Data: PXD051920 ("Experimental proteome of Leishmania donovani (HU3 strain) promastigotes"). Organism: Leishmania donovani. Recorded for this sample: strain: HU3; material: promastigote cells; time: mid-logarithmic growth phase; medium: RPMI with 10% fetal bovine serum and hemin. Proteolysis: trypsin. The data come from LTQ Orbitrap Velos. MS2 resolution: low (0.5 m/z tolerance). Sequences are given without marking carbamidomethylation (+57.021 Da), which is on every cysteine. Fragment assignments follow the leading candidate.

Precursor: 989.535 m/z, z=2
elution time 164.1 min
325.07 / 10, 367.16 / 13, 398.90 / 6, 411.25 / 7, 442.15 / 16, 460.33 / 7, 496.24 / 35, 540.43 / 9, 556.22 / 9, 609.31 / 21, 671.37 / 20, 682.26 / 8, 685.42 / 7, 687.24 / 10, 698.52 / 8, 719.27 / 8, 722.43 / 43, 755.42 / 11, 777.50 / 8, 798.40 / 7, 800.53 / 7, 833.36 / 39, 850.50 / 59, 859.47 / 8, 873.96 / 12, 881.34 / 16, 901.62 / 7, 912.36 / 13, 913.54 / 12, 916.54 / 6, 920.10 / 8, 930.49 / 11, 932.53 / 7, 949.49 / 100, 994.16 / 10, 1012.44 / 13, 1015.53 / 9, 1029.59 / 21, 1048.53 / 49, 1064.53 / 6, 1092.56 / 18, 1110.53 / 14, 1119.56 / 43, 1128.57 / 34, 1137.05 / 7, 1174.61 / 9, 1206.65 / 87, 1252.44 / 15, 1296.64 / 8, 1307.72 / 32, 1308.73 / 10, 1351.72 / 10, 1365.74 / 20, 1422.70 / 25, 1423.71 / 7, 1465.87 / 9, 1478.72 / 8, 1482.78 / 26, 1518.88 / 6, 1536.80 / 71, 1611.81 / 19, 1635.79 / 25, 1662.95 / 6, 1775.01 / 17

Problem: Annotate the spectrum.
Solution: 367.16 = y3 | 496.24 = y4 | 609.31 = y5 | 722.43 = y6 | 850.50 = y7 | 949.49 = y8 | 1048.53 = y9 | 1119.56 = y10 | 1206.65 = y11 | 1307.72 = y12 | 1422.70 = y13 | 1536.80 = y14 | 1635.79 = y15 | 442.15 = b4 | 556.22 = b5 | 671.37 = b6 | 859.47 = b8 | 930.49 = b9 | 1029.59 = b10 | 1128.57 = b11 | 1482.78 = b14 | 1611.81 = b15 | 1775.01 = b16 | 932.53 = y8-NH3 | 1518.88 = y14-H2O | 325.07 = b3-H2O | 755.42 = b7-NH3 | 912.36 = b9-H2O | 1012.44 = b10-NH3 | 1110.53 = b11-H2O | 1351.72 = b13-H2O | 1308.73 = y12 13C | 1423.71 = y13 13C

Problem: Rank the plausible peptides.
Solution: ITQVNDTSAVVQLLEYGK
Probability correct: 0.99

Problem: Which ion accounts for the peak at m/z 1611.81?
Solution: The m/z 1611.81 peak is b15, meaning the first 15 residues (ITQVNDTSAVVQLLE), charge 1+.